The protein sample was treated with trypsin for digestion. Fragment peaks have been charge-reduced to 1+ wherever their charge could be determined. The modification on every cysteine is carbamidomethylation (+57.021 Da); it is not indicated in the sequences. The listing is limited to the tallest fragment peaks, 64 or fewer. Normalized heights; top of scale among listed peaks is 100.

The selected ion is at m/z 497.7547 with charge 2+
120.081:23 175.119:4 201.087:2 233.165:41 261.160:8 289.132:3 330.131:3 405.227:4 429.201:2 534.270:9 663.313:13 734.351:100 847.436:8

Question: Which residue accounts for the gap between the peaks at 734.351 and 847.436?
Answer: The two peaks differ by 113.085; this matches leucine or isoleucine (L/I), residue mass 113.084.

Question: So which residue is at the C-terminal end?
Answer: Arginine (R).

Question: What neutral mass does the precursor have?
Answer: Mass (neutral) 993.495 Da, computed as (m/z − 1.00728) × 2.

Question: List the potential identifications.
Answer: {"FIAEEVMR": "near certain, 99%"}

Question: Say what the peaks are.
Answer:
734.351,y6
233.165,a2
120.081,imm(F)
663.313,y5
534.270,y4
261.160,b2
847.436,y7
175.119,y1
405.227,y3
330.131,int(AEE)
289.132,y2-NH3
429.201,int(AEEV)
201.087,int(AE)

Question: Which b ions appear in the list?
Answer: b2.

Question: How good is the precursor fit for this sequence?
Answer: Using the theoretical m/z of 497.7550, one obtains an error of -0.5 ppm.

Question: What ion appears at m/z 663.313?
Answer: The ion at m/z 663.313 is y5, corresponding to the last 5 residues (EEVMR), charge 1+.